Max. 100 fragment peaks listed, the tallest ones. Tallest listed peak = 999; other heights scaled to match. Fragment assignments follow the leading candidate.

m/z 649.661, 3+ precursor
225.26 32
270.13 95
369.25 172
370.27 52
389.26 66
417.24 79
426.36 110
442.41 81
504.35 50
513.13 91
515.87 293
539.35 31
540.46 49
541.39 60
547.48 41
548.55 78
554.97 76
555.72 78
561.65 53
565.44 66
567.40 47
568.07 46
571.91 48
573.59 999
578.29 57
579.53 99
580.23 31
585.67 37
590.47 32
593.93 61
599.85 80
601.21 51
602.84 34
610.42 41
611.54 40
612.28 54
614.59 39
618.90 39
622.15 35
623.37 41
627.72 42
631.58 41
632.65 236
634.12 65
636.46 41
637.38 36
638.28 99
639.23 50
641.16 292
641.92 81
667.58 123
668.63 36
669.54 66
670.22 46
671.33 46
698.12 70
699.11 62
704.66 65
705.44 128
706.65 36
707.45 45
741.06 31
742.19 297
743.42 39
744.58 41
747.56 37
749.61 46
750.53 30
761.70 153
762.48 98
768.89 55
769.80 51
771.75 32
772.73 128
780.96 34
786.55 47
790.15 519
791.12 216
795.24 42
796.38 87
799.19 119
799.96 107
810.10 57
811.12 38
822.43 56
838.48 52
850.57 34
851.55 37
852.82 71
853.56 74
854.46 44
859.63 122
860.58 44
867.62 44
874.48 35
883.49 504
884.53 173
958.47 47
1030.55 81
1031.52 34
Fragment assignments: y5++ = 270.13 | y3+ = 369.25 | y3+ isotope = 370.27 | y4+ = 426.36 | y5+ = 539.35 | y6+ = 610.42 | b14++ or y15-NH3++ = 761.70 | b15++ = 790.15 | b7+ = 799.19 | y8+ = 867.62
Top hit: DRHTDSSPALWAAIGPPR (fairly confident, 90%)
PTMs: none | Chemical formula: C85H131N27O26 | Theoretical neutral mass: 1945.9759 Da | Matched intensity: 15% | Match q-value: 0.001 | Source protein: Glycosyltransferase family 92 protein (CHLRE_06g259050v5, A0A2K3DML2) | Protein's organism: Chlamydomonas reinhardtii | Observed mass: 1945.961 Da

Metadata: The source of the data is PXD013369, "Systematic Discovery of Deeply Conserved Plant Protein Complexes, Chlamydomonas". Biological source: Chlamydomonas reinhardtii. Sample conditions: run type: fraction series; strain: UTEX 2337 (cell wall-less); material: whole cells; extract: nuclear extract (CelLytic PN kit); method: size exclusion fractionation (BioSep-SEC-s4000), Orbitrap Fusion; fraction: 34. The protein sample was treated with trypsin for digestion. Expect fragment mass errors of up to 0.5 m/z.